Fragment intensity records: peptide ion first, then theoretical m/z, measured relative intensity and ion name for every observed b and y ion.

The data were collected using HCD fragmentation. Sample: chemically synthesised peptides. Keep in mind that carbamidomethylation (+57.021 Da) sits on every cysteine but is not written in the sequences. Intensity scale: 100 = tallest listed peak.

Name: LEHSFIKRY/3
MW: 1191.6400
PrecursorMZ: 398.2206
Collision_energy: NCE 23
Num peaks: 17
182.081 1 y1+
233.642 1 y3++
243.134 16 b2+
290.184 1 y4++
307.650 1 b5++
338.182 2 y2+
363.719 1 y5++
380.193 2 b3+
407.235 10 y6++
466.277 8 y3+
475.764 100 y7++
506.290 1 b8++
540.285 52 y8++
579.361 2 y4+
614.293 2 b5+
726.430 2 y5+
813.462 5 y6+

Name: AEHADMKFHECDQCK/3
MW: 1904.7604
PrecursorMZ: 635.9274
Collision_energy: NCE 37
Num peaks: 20
147.113 56 y1+
201.087 13 b2+
307.143 65 y2+
338.146 100 b3+
409.183 24 b4+
435.202 27 y3+
488.684 48 y7++
524.210 47 b5+
550.229 10 y4+
626.266 12 y9++
655.250 11 b6+
691.786 41 y10++
710.260 65 y5+
736.290 27 b12++
749.300 13 y11++
784.818 65 y12++
839.302 77 y6+
853.348 8 y13++
976.361 67 y7+
1123.430 41 y8+

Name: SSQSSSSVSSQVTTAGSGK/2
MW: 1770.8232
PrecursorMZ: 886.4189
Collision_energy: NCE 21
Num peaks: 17
204.134 13 y2+
291.166 12 y3+
348.188 29 y4+
390.162 19 b4+
419.225 14 y5+
520.273 27 y6+
621.320 41 y7+
720.389 13 y8+
750.326 17 b8+
799.387 25 y17++
837.358 14 b9+
935.479 33 y10+
1022.511 100 y11+
1121.580 20 y12+
1151.517 15 b12+
1208.612 28 y13+
1295.644 32 y14+

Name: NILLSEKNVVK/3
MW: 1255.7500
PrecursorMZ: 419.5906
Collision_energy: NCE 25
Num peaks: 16
147.113 9 y1+
173.128 1 y3++
228.134 10 b2+
246.181 4 y2+
294.197 2 y5++
341.218 1 b3+
345.250 1 y3+
358.719 2 y6++
402.235 27 y7++
458.777 59 y8++
515.319 100 y9++
571.861 11 y10++
587.388 3 y5+
716.430 3 y6+
803.462 25 y7+
916.546 3 y8+

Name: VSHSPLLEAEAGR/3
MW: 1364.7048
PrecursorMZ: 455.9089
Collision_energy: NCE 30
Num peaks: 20
175.119 8 y1+
232.140 20 y2+
252.132 4 y5++
254.629 4 b5++
303.178 56 y3+
311.171 3 b6++
324.167 7 b3+
367.713 2 b7++
373.196 1 y7++
411.199 24 b4+
432.220 54 y4+
503.257 100 y5+
508.251 8 b5+
621.336 59 b6+
632.300 78 y6+
734.420 19 b7+
745.384 16 y7+
863.462 10 b8+
934.499 2 b9+
1042.553 1 y10+

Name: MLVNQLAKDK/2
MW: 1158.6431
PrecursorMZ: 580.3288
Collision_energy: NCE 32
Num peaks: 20
147.113 13 y1+
245.132 100 b2+
262.140 19 y2+
344.200 12 b3+
390.235 19 y3+
408.732 12 y7++
458.267 37 y8++
461.272 28 y4+
507.276 1 b9++
514.809 28 y9++
574.356 25 y5+
586.302 4 b5+
699.386 2 b6+
702.414 16 y6+
770.423 4 b7+
816.457 82 y7+
898.518 14 b8+
915.526 92 y8+
1013.545 6 b9+
1028.610 16 y9+

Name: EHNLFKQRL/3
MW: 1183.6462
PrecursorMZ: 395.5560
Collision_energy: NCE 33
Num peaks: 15
132.102 5 y1+
267.109 23 b2+
272.682 5 y4++
288.203 12 y2+
381.152 34 b3+
402.758 4 y6++
416.262 100 y3+
449.233 6 b7++
459.780 7 y7++
494.236 8 b4+
528.309 7 y8++
544.357 74 y4+
691.425 33 y5+
804.509 6 y6+
918.552 6 y7+

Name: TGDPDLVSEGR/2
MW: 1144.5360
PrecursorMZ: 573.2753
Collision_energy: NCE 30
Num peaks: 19
159.076 14 b2+
175.119 2 y1+
232.140 6 y2+
274.103 42 b3+
361.183 3 y3+
371.156 2 b4+
436.727 100 y8++
448.215 39 y4+
486.183 3 b5+
494.241 9 y9++
547.283 32 y5+
599.267 8 b6+
660.367 16 y6+
698.336 5 b7+
775.394 12 y7+
785.368 1 b8+
872.447 41 y8+
987.474 5 y9+
1044.496 3 y10+